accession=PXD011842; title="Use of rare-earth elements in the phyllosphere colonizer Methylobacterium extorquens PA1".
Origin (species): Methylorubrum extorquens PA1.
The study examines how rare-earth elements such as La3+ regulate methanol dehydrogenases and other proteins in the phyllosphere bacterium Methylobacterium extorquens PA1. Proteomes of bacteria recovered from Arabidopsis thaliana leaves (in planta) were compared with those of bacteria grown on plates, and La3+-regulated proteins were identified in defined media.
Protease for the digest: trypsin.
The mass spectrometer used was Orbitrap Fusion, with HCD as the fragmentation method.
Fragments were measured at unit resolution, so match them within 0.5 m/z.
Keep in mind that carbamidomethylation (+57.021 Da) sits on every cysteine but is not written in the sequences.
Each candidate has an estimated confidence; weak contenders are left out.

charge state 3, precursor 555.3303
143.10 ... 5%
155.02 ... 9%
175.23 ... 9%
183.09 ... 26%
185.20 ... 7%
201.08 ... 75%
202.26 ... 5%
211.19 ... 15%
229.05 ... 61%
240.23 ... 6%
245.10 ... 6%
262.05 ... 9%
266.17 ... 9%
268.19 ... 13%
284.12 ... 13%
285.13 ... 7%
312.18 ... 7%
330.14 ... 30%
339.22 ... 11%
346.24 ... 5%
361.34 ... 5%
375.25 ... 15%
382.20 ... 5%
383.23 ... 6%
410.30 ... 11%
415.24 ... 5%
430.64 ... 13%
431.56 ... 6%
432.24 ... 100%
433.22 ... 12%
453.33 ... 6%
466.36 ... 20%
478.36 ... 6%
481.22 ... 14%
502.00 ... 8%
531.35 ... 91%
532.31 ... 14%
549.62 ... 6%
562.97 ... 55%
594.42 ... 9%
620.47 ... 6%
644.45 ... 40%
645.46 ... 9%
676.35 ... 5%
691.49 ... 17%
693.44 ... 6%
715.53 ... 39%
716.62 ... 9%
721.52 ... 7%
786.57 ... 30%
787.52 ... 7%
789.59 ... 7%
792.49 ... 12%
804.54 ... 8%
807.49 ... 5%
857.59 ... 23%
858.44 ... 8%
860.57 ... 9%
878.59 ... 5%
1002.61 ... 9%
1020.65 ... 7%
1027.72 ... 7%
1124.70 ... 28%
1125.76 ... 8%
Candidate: DLTPIPGIAAAIVGLSR
ID confidence: confident, 99%
Modified residues: none; Formula: C75H130N20O22; Calculated monoisotopic mass: 1662.9669 Da; Precursor mass error: +1.3 ppm; Intensity explained: 74%; Backbone bonds with an ion: 13 of 16; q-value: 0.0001; Measured neutral mass: 1662.969 Da
What each peak is: 175.23 (y1) | 201.08 (a2) | 211.19 (b2-H2O) | 229.05 (b2) | 245.10 (y2-NH3) | 262.05 (y2) | 266.17 (y5++) | 312.18 (b3-H2O) | 330.14 (b3) | 375.25 (y3) | 415.24 (y4-NH3) | 432.24 (y4) | 433.22 (y4 isotope) | 466.36 (b10-H2O++) | 502.00 (b11-H2O++) | 531.35 (y5) | 532.31 (y5 isotope) | 562.97 (y12++) | 644.45 (y6) | 676.35 (b7-H2O) | 715.53 (y7) | 716.62 (y7 isotope) | 786.57 (y8) | 787.52 (y8 isotope) | 807.49 (b8) | 857.59 (y9) | 858.44 (y9 isotope) | 878.59 (b9) | 1002.61 (b11-H2O) | 1020.65 (b11) | 1027.72 (y11) | 1124.70 (y12) | 1125.76 (y12 isotope)